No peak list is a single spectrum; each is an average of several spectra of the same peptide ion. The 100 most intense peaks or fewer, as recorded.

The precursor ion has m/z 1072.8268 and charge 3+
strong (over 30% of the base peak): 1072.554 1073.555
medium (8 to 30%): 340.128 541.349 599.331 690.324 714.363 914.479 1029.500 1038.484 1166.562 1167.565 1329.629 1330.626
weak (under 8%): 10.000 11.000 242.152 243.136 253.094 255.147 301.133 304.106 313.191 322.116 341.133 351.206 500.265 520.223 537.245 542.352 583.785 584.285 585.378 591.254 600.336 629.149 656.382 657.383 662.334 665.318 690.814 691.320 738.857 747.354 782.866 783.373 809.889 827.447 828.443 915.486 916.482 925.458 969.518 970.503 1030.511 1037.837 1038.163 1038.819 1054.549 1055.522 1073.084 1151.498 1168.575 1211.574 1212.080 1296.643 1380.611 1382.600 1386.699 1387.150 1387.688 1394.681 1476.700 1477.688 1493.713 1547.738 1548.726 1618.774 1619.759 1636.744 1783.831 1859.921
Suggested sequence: DSHPM[Carbamidomethyl]AVM[Carbamidomethyl]CGITGALAAFYHDSLDVNNPR (0.99)
Modified residues: carbamidomethylation on M5 and carbamidomethylation on M8; Calculated mass: 3215.4587 Da; Share of listed intensity explained: 42%; Protein match: Citrate synthase (gltA, P0ABH7); Location: 128-156; Species: Escherichia coli; Residues whose order the peaks leave open: D1-H3, P4-M5, A6-V7, M8-T12, G13-L15, N26-R29
Fragment ions:
internal-GAL 242.15
internal-HD 253.09
y2-NH3 255.15
internal-YH 301.13
internal-GALA 313.19
b3-H2O 322.12
b3 340.13
b3 isotope 341.13
y4 500.27
y10++ 583.79
y10++ isotope 584.29
y5 599.33
y5 isotope 600.34
y11++ 665.32
y6 714.36
y12++ 738.86
y14++ 809.89
y7 827.45
y8 914.48
y8 isotope 915.49
y8 2nd isotope 916.48
y9 1029.50
y9 isotope 1030.51
y10 1166.56
y10 isotope 1167.57
y10 2nd isotope 1168.58
y22++ 1211.57
y22++ isotope 1212.08
y24++ 1296.64
y11 1329.63
y11 isotope 1330.63
y12 1476.70
y12 isotope 1477.69
y13 1547.74
y13 isotope 1548.73
y14 1618.77
y14 isotope 1619.76
y17 1859.92

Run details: The biological material was derived from Escherichia coli. Fragmentation method: HCD.